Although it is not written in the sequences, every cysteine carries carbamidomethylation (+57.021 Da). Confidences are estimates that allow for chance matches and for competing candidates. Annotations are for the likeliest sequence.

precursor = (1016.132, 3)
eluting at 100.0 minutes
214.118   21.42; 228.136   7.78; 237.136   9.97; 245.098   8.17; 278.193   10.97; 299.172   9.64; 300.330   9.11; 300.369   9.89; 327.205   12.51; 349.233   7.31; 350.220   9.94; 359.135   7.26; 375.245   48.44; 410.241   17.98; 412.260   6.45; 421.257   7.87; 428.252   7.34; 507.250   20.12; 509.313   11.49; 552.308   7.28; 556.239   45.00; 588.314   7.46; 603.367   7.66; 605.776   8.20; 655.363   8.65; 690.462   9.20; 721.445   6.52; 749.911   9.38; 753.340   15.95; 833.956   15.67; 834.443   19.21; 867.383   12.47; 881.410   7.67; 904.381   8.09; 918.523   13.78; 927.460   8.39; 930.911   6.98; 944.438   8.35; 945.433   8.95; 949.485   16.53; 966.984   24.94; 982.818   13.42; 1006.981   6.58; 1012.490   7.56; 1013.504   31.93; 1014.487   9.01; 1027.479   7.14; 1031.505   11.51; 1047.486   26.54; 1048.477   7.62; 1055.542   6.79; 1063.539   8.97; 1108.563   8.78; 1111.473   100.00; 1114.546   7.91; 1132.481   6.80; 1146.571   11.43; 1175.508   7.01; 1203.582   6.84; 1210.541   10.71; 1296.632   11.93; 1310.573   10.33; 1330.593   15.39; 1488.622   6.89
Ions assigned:
278.19: y2
375.25: y3
753.34: y6
867.38: y7
1111.47: y9
556.24: y9++
1210.54: y10
605.78: y10++
214.12: b2
327.21: b3
428.25: b4
655.36: y6-H3PO4
1013.50: y9-H3PO4
507.25: y9-H3PO4++
410.24: b4-H2O
509.31: b5-H2O
1055.54: b11-H2O
245.10: PM[+15.9949] internal
Potential peptides: {"NVLTVGSVSSEELDENYVPM[+15.9949]NPNS[+79.9663]PPR[+6.0201]": "fairly high"}
Mods: oxidation on M20, phosphorylation on S24 and a heavy SILAC label on R27; Matched intensity: 46%; Protein match: GRB2-associated-binding protein 1 (GAB1, Q13480); Protein positions: 431-457; Protein's organism: Homo sapiens; Precursor neutral mass: 3045.374 Da; Residues the ladder does not order: N1-V2, V5-Y17, P19-M20, P22-S24, P26-R27

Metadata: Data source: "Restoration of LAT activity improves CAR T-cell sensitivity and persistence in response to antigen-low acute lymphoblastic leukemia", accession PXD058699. Species of origin: Homo sapiens. Sample conditions: strain: Jurkat (CD22BBz CAR clone) co-incubated with NALM6; material: cells; time: 15 min co-incubation; extract: phosphopeptides (TiO2 and Fe-NTA enrichment); fraction: high pH fraction 11. The proteins were cleaved with trypsin. MS2 spectra: HCD, acquired on Q Exactive HF-X.